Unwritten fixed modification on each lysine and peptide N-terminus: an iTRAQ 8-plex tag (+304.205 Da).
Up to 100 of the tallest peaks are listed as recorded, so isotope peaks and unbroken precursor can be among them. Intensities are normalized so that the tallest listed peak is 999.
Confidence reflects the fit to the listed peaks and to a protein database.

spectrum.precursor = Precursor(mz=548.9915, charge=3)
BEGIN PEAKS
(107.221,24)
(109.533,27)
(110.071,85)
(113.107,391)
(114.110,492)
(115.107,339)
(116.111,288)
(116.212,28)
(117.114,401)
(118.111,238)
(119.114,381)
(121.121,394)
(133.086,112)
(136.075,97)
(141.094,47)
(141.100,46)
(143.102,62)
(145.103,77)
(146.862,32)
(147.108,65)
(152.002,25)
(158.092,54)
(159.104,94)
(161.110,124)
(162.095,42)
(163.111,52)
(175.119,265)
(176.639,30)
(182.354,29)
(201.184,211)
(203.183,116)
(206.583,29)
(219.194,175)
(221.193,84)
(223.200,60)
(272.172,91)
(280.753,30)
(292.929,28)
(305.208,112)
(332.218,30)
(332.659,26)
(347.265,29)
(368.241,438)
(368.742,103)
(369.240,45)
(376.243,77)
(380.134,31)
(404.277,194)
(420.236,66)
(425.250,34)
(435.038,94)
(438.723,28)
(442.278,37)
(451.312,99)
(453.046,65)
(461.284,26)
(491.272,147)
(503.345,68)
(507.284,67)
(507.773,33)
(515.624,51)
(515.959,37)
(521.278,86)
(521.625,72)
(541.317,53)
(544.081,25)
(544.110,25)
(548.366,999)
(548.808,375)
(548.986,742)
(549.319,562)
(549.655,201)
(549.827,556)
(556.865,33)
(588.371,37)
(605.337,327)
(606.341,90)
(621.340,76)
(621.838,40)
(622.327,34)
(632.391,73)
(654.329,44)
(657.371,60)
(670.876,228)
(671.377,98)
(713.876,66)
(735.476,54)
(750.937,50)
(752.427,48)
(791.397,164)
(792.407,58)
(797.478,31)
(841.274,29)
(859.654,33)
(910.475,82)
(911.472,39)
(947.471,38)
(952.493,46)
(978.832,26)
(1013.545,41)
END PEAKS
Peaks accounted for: [(175.12, "y(1)+"), (735.48, "y(4)+"), (368.24, "y(4)++"), (1013.55, "y(6)+"), (507.28, "y(6)++"), (621.34, "y(8)++"), (404.28, "b(1)+"), (503.35, "b(2)+"), (632.39, "b(3)+"), (910.48, "b(5)+"), (158.09, "y(1)-NH3+"), (548.99, "p+++"), (136.08, "Y immonium"), (113.11, "reporter"), (114.11, "reporter"), (115.11, "reporter"), (116.11, "reporter"), (117.11, "reporter"), (118.11, "reporter"), (119.11, "reporter"), (121.12, "reporter"), (368.74, "y(4)++ iso1"), (369.24, "y(4)++ iso2"), (549.32, "p+++ iso1"), (549.66, "p+++ iso2"), (621.84, "y(8)++ iso1"), (911.47, "b(5)+ iso1")]
Assignment: VVEYDAGKR
Assignment confidence: 0.90
Share of listed intensity explained: 48% | Cleavages seen: 5 of 8 | Species: Phaeodactylum tricornutum

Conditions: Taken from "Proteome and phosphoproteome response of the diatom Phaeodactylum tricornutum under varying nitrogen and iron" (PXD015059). The sample was sourced from Phaeodactylum tricornutum. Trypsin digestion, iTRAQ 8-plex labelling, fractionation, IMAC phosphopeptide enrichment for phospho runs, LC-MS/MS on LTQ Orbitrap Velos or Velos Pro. Sample details: material: cells. The digesting enzyme was trypsin. The peptides were measured on LTQ Orbitrap Velos.